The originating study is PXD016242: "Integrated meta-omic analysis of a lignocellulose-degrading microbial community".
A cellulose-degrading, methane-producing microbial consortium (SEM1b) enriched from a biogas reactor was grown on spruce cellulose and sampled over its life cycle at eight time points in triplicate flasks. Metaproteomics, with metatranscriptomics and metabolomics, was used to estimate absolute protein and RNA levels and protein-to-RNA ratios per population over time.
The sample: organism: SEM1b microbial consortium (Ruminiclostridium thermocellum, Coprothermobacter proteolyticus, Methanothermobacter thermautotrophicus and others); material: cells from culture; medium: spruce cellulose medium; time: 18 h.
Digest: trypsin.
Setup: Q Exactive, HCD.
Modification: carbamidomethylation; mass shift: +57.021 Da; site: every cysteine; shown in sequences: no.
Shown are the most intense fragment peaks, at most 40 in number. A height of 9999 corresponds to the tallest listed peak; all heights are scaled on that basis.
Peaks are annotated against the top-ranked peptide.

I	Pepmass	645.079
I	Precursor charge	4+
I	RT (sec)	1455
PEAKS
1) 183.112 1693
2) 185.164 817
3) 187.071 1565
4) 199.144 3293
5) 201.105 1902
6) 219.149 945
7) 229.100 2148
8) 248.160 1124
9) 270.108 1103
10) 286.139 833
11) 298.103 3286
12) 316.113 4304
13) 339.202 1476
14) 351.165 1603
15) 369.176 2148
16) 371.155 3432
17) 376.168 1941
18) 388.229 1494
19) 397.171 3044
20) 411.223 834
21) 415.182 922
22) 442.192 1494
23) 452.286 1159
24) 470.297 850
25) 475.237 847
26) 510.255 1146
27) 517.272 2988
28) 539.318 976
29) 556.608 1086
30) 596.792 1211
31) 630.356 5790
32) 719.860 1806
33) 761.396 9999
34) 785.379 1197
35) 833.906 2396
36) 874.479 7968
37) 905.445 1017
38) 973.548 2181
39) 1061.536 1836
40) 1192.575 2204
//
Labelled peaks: {"b2": 199.144, "y2": 248.160, "internal-PSAD": 371.155, "internal-PMF": 376.168, "y3": 411.223, "internal-PSADA": 442.192, "b5-H2O": 452.286, "b5": 470.297, "internal-PMFV": 475.237, "y4": 539.318, "y10²⁺": 596.792, "y12²⁺": 719.860, "y13²⁺": 785.379, "y14²⁺": 833.906, "y7": 905.445, "y9": 1061.536, "y10": 1192.575}
Peptide matches:
1. VVISAPSADAPMFVMGVNHDKYTK (90%)
Elemental formula: C115H181N29O34S2
Organism: Acetivibrio thermocellus
Precursor neutral mass: 2576.287 Da
Probably mixed in: EGEVLMLENVR, 2+, precursor 644.83. Ions: b2 187.071, b3 316.113, y3 388.229, b4 415.182, y4 517.272, y5 630.356, y6 761.396, y7 874.479, y8 973.548